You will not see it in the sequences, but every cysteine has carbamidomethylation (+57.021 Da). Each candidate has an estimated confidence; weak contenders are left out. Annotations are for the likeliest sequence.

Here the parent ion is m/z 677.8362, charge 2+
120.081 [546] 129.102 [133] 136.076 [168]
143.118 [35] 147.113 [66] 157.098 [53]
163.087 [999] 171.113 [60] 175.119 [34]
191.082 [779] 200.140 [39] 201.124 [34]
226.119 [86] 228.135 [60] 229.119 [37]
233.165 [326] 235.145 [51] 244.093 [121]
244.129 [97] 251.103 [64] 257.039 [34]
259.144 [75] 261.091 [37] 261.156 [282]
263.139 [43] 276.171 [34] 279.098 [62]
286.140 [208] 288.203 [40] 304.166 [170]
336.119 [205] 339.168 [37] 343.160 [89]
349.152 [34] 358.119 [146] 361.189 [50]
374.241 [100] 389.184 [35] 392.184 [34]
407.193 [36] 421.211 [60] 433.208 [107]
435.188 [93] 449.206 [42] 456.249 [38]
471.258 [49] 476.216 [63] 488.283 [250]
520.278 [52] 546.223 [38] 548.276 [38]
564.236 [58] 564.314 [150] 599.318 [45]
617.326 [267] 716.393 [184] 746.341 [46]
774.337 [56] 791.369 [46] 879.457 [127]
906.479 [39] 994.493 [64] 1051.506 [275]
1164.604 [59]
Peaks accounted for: 147.113 [y1] | 261.156 [y2] | 374.241 [y3] | 488.283 [y4] | 617.326 [y5] | 716.393 [y6] | 879.457 [y7] | 994.493 [y8] | 1051.506 [y9] | 191.082 [b1] | 304.166 [b2] | 361.189 [b3] | 476.216 [b4] | 129.102 [y1-H2O] | 244.129 [y2-NH3] | 471.258 [y4-NH3] | 599.318 [y5-H2O] | 163.087 [a1] | 276.171 [a2] | 143.118 [internal LG-CO] | 171.113 [internal LG] | 200.140 [internal NL-CO] | 201.124 [internal VE-CO] | 228.135 [internal NL] | 229.119 [internal VE] | 235.145 [internal YV-CO] | 244.093 [internal EN] | 251.103 [internal DY-CO] | 263.139 [internal YV] | 279.098 [internal DY] | 286.140 [internal LGD] | 336.119 [internal GDY] | 343.160 [internal VEN] | 392.184 [internal YVE] | 435.188 [internal GDYV] | 449.206 [internal LGDY] | 456.249 [internal VENL] | 120.081 [imm(F)] | 136.076 [imm(Y)]
Possible sequences:
- (+43.01)-FLGDYVENLNK, probability 99%
Theoretical neutral mass: 1353.6565 Da; Precursor mass error: +1.0 ppm; Share of listed intensity explained: 78%; Backbone bonds with an ion: 10 of 10; From protein: Intermembrane lipid transfer protein VPS13C (VPS13C, Q709C8); Species: Homo sapiens

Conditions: The sample under study is from Homo sapiens. Sample conditions: clinical group: histologically normal; time: adult; material: monocytes; extract: basic reversed-phase peptide fractionation; method: basic reversed-phase fractionation, LTQ Orbitrap Elite; fraction: 25. Digestion was done with trypsin. Fragmentation by HCD.